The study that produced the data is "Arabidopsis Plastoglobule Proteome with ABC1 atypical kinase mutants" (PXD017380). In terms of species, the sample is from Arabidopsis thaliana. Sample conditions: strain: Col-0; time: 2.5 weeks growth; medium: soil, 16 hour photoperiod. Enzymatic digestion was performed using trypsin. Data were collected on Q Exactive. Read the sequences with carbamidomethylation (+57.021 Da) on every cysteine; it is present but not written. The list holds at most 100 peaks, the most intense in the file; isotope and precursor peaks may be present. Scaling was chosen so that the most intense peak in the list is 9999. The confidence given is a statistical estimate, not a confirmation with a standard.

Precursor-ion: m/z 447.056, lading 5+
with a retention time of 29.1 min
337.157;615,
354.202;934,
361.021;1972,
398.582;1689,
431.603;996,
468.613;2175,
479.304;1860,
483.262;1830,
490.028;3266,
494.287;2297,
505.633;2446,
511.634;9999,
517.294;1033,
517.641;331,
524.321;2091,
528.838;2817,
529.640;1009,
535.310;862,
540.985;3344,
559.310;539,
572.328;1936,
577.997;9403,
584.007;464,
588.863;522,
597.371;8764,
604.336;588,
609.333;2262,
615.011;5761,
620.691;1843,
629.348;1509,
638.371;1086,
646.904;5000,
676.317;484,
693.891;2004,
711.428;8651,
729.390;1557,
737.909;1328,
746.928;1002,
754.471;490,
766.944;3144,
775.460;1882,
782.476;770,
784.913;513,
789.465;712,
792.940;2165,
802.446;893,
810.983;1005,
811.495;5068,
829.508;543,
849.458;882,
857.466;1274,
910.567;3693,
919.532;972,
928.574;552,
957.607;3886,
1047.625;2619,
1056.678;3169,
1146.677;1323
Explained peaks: y8 957.607 | y8^2 479.304 | y9 1056.678 | y9^2 528.838 | y10^2 597.371 | y10^3 398.582 | y11^2 646.904 | y11^3 431.603 | y12^2 711.428 | y13^2 775.460 | y13^3 517.294 | y14^2 810.983 | y14^3 540.985 | b5 483.262 | y10-NH3^2 588.863 | y13-NH3^2 766.944 | y14-NH3^2 802.446
Match: VASPQQAQEVHVAVRGWLKK
Probability: 90%
Modified residues: none
Chemical formula: C100H163N31O27
Calculated monoisotopic mass: 2230.2335 Da
Bonds covered: 8 of 19
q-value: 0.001
Source protein: Triosephosphate isomerase, chloroplastic (TIM, Q9SKP6)
Residues: 235-254
Organism: Arabidopsis thaliana
Measured neutral mass: 2230.244 Da
Residues whose order the peaks leave open: V1-Q5, A13-K20